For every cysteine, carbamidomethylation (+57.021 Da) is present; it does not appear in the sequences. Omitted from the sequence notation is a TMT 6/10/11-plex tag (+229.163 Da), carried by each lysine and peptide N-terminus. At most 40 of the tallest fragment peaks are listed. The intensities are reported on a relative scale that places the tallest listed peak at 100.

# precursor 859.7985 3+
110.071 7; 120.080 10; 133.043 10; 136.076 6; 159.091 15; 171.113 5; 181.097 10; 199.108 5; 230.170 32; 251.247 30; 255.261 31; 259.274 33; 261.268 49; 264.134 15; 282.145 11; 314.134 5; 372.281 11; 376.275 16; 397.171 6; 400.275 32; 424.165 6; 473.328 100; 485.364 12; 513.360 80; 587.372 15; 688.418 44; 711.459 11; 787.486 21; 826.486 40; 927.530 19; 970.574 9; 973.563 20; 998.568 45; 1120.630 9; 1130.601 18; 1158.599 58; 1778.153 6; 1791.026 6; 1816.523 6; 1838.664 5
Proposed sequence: GLIPTDTACPTTFWVTNPK (99%)
Modified residues: only the fixed ones | Monoisotopic mass: 2576.3714 Da | Matched intensity: 75% | Cleavages seen: 14 of 18 | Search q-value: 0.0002 | Protein's organism: Mytilus galloprovincialis | Observed mass: 2576.374 Da
Fragment assignments: 473.33 (y2), 513.36 (b3), 1158.60 (b9), 998.57 (b8), 688.42 (y4), 826.49 (b6), 230.17 (whole tag), 400.28 (b2), 787.49 (y5), 973.56 (y6), 927.53 (b7), 1130.60 (a9), 376.28 (y1), 159.09 (immonium W), 587.37 (y3), 485.36 (a3), 372.28 (a2), 711.46 (b5), 181.10 (internal PT-18), 133.04 (immonium C(cam)), 120.08 (immonium F), 1120.63 (y7), 970.57 (a8), 314.13 (internal PTD), 199.11 (internal PT), 171.11 (internal PT-28)

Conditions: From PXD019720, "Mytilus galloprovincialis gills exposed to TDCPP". The sample under study is from Mytilus galloprovincialis. Conditions of this sample: run type: fraction series; material: gills; mixed conditions: control, solvent control (acetone) and TDCPP 10 µg/L at 7 and 28 days; extract: high pH reversed-phase peptide fraction; fraction: fraction 7. Protein digestion was performed with trypsin. Instrument = LTQ Orbitrap Elite.